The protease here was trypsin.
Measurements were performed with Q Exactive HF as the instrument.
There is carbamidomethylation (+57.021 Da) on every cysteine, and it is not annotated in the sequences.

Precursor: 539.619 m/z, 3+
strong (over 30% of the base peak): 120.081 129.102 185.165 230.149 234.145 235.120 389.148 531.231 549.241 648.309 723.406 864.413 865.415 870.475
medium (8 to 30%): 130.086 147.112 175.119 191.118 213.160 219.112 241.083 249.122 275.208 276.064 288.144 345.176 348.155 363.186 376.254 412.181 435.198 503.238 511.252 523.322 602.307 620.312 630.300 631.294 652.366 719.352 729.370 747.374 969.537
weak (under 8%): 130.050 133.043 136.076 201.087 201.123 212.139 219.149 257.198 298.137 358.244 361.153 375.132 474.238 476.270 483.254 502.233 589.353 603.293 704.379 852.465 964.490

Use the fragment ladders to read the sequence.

Precursor m/z 539.619, charge 3+, neutral mass 1615.835 Da.

y fragments, read from the C-terminus, starting with one water and one proton (19.018):
y1 147.112: +128.094 = K
y2 275.208: +128.096 = K
y3 376.254: +101.046 = T
y4 523.322: +147.068 = F
y5 652.366: +129.044 = E
y6 723.406: +71.040 = A
y7 870.475: +147.069 = F
y8 969.537: +99.062 = V
Subtracting the last y ion from MH+: 647.31 = residues not identified by this step

Take a proton (1.007) as the start and read the b series from the N-terminus:
b2 235.120: +234.113 = a gap that could be A + Y, or F + S, or H + P
b4 435.198: +200.078 = a gap that could be A + E
b5 549.241: +114.043 = N
b6 648.309: +99.068 = V
b7 747.374: +99.065 = V

From these steps alone: [234.113][200.078]NVVFAEFTKK.

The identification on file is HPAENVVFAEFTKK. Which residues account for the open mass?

HP accounts for the 234.113 gap (calc. 234.112).
AE accounts for the 200.078 gap (calc. 200.080).
The whole peptide comes to 1615.836 Da, against 1615.835 measured.

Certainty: 99%
Fragment matches: immonium F (120.081), y1-H2O+ (129.102), y1-NH3+ (130.086), y1+ (147.112), int FA-CO (191.118), int AE (201.087), int TK-H2O (212.139), int FA (219.112), int TK (230.149), b2+ (235.120), int FT (249.122), y2-H2O+ (257.198), y2+ (275.208), b3-H2O+ (288.144), int PAE (298.137), int FAE (348.155), y3-H2O+ (358.244), y3+ (376.254), int PAEN (412.181), b4+ (435.198), b9-H2O++ (474.238), y8-H2O++ (476.270), int PAENV (511.252), y4+ (523.322), b5-H2O+ (531.231), b5+ (549.241), a6+ (620.312), b6-H2O+ (630.300), b6+ (648.309), y5+ (652.366), y6+ (723.406), b7-H2O+ (729.370), b7+ (747.374), y7-H2O+ (852.465), y7+ (870.475), y8+ (969.537)
Probable co-eluting peptide: IVCDLIESK [z=2] - b2+ (213.160), y2+ (234.145), y3+ (363.186), y5+ (589.353), y6+ (704.379), y7+ (864.413)